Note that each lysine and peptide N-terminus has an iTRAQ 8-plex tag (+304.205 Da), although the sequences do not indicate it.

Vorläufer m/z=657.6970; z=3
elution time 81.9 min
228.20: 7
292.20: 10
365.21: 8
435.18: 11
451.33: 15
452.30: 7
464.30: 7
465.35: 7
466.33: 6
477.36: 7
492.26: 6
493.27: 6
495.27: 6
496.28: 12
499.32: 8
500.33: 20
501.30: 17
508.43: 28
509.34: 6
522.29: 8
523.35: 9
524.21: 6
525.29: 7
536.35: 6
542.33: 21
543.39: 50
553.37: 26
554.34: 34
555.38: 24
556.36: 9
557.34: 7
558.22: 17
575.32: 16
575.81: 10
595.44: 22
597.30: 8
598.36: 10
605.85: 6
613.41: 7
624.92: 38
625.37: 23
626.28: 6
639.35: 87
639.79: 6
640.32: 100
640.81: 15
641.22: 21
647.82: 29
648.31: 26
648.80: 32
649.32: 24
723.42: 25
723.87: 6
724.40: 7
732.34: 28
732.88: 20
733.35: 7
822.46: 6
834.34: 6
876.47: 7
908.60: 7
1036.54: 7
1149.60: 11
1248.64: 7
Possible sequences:
1. EVATN[Deamidated]SELVQSGK (80%)
Peak labels:
y1	451.33
y2	508.43
y3	595.44
y4	723.42
y5	822.46
b7	1036.54
b8	1149.60
b8^2	575.32
b9	1248.64
b9^2	624.92
b11^2	732.34
y2 iso1	509.34

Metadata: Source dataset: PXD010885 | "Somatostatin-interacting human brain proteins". This one is from Homo sapiens. For digestion, trypsin was used. Data were collected with CID fragmentation on Orbitrap Fusion ETD. MS2 resolution: low (0.5 m/z tolerance).